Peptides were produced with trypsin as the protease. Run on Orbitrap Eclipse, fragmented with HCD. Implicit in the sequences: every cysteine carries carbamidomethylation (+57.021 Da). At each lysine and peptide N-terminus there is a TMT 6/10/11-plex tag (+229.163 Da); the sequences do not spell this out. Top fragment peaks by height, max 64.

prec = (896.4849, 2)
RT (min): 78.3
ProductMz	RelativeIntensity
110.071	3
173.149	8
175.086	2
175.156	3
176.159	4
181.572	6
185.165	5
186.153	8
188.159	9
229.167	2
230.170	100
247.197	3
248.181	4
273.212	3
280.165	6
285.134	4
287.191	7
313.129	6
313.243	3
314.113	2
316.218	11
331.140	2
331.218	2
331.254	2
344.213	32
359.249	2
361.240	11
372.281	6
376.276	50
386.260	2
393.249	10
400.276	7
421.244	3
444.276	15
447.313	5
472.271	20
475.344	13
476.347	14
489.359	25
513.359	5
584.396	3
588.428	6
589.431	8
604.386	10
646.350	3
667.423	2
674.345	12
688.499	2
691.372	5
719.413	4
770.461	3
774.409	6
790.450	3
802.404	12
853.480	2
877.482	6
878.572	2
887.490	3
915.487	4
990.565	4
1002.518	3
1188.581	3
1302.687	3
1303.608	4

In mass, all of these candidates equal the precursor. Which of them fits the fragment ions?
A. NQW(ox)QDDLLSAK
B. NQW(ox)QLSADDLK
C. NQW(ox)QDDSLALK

B.

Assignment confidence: 90%
Annotated peaks: 376.276 y1 | 489.359 y2 | 604.386 y3 | 719.413 y4 | 790.450 y5 | 877.482 y6 | 990.565 y7 | 344.213 b1 | 472.271 b2 | 674.345 b3 | 802.404 b4 | 915.487 b5 | 1002.518 b6 | 1188.581 b8 | 1303.608 b9 | 359.249 y1-NH3 | 1302.687 y9-H2O | 316.218 a1 | 444.276 a2 | 646.350 a3 | 774.409 a4 | 887.490 a5 | 331.140 int QW(ox) | 230.170 cleaved tag